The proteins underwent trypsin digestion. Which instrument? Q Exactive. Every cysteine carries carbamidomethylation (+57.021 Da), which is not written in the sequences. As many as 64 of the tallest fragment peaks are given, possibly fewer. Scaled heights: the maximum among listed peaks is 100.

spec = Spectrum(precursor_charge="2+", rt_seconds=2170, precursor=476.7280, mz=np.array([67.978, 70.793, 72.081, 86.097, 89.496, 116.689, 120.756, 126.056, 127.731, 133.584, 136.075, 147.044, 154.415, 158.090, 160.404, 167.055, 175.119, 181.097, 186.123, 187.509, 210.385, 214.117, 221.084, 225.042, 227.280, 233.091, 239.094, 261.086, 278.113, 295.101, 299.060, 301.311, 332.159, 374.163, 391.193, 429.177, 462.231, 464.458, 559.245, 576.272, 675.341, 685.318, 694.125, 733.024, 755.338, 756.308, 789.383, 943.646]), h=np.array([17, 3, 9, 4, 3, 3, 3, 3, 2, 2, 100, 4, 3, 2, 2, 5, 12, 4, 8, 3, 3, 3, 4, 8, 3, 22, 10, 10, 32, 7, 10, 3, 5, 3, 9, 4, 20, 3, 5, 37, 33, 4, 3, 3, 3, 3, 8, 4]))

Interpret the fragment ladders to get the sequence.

The precursor m/z of 476.7280 at charge 2+ translates to a neutral mass of 951.441 Da.

y series, read from the C-terminus, starting from water plus a proton (19.018):
y1 175.119: +156.101 = R
y3 391.193: +216.074 = a gap that may be D + T, or E + S (this step gives no order)
y4 462.231: +71.038 = A
y5 576.272: +114.041 = N
y6 675.341: +99.069 = V
y7 789.383: +114.042 = N
The gap from the last y ion to the whole peptide (MH+) is 163.07, which corresponds to Y

Sequence with mass gaps: YNVNA[gap 216.074]R.

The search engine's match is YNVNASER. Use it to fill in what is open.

Gap 216.074 -> SE (216.075)
Peptide mass: 951.441 Da (calculated).

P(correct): 99%
Identified fragments:
- y1+, 175.119
- y3+, 391.193
- y4+, 462.231
- y5+, 576.272
- y6+, 675.341
- y7+, 789.383
- b2+, 278.113
- y1-NH3+, 158.090
- y3-NH3+, 374.163
- y5-NH3+, 559.245
- b2-NH3+, 261.086
- int NV-CO, 186.123
- int NV, 214.117
- Imm-V, 72.081
- Imm-Y, 136.075